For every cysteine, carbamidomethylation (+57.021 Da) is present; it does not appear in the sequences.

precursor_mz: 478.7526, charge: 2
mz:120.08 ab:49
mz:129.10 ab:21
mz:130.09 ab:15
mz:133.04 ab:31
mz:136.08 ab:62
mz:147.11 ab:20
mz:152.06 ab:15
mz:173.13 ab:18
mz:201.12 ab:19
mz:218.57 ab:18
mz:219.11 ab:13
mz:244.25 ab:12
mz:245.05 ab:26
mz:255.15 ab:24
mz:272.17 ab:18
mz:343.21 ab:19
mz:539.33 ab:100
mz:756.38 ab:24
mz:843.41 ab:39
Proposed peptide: LSGCPVAPR
Match confidence: very high, 99%
Mods: only the fixed ones; Calculated monoisotopic mass: 955.4909 Da; Mass error: -0.3 ppm; Explained intensity: 54%; Bond coverage: 5 of 8; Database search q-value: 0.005; From protein: Uncharacterized protein (PROFUN_12677, A0A2P6N725); Location: 351-359; Taxon: Planoprotostelium fungivorum; Neutral mass: 955.491 Da; Peptide ends: one end was not made by the enzyme; Residues whose order the peaks leave open: G3-C4, P5-V6, P8-R9
Peak assignments:
mz:120.08 ab:49 (unassigned)
mz:129.10 ab:21 (unassigned)
mz:130.09 ab:15 (unassigned)
mz:133.04 ab:31 (immonium C(cam))
mz:136.08 ab:62 (unassigned)
mz:147.11 ab:20 (unassigned)
mz:152.06 ab:15 (unassigned)
mz:173.13 ab:18 (a2)
mz:201.12 ab:19 (b2)
mz:218.57 ab:18 (unassigned)
mz:219.11 ab:13 (unassigned)
mz:244.25 ab:12 (unassigned)
mz:245.05 ab:26 (unassigned)
mz:255.15 ab:24 (y2-NH3)
mz:272.17 ab:18 (y2)
mz:343.21 ab:19 (y3)
mz:539.33 ab:100 (y5)
mz:756.38 ab:24 (y7)
mz:843.41 ab:39 (y8)

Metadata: The protein sample was treated with trypsin for digestion. What were the spectra measured on? Q Exactive HF.